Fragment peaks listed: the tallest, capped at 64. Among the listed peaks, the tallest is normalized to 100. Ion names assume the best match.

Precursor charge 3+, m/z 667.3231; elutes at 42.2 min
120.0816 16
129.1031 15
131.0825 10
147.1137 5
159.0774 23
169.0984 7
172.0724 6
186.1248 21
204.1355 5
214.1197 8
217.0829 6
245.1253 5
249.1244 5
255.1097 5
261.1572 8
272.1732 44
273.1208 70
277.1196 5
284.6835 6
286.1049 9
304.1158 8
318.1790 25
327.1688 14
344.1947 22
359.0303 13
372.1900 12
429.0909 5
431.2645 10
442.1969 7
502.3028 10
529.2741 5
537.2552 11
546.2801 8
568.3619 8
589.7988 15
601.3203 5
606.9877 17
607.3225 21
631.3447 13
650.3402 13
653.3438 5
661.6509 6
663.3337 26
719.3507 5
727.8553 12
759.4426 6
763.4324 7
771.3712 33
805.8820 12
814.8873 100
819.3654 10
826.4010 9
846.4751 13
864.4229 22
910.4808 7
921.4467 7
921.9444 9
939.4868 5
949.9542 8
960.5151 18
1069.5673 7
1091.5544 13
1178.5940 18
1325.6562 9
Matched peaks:
147.11 → y1 +K
204.14 → y2 +G
261.16 → y3 +G
131.08 → y3^2+
318.18 → y4 +G
431.26 → y5 +L
502.30 → y6 +A
631.34 → y7 +E
759.44 → y8 +K
846.48 → y9 +S
960.52 → y10 +N
1091.55 → y11 +M
546.28 → y11^2+
1178.59 → y12 +S
589.80 → y12^2+
1325.66 → y13 +F
663.33 → y13^2+
727.86 → y14^2+ +E
771.37 → y15^2+ +S
814.89 → y16^2+ +S
864.42 → y17^2+ +V
921.45 → y18^2+ +N
949.95 → y19^2+ +G
159.08 → b2 +TG
273.12 → b3 +N
372.19 → b4 +V
129.10 → y1-H2O
186.12 → y2-H2O
805.88 → y16-H2O^2+
255.11 → b3-H2O
442.20 → b5-NH3
245.13 → a3
344.19 → a4
661.65 → precursor-NH3^3+
172.07 → internal GN
214.12 → internal NV
217.08 → internal SE
249.12 → internal EF-CO
277.12 → internal EF
286.10 → internal SSE-H2O
304.12 → internal SSE
120.08 → imm(F)
921.94 → y18^2+ isotope
Plausible peptides:
* TGNVSSEFSMNSKEALGGGK: almost certain
Modified residues: none | Elemental formula: C82H134N24O32S | Theoretical neutral mass: 1998.9317 Da | Intensity explained: 75% | Backbone bonds with an ion: 19 of 19 | Protein: Myosin light chain kinase 2, skeletal/cardiac muscle (MYLK2, Q9H1R3) | Residues: 276-295 | Observed mass: 1998.947 Da | Residues the ladder does not order: none

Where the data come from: Taxon: Homo sapiens. Protease used: trypsin. Note that fragmentation was by HCD.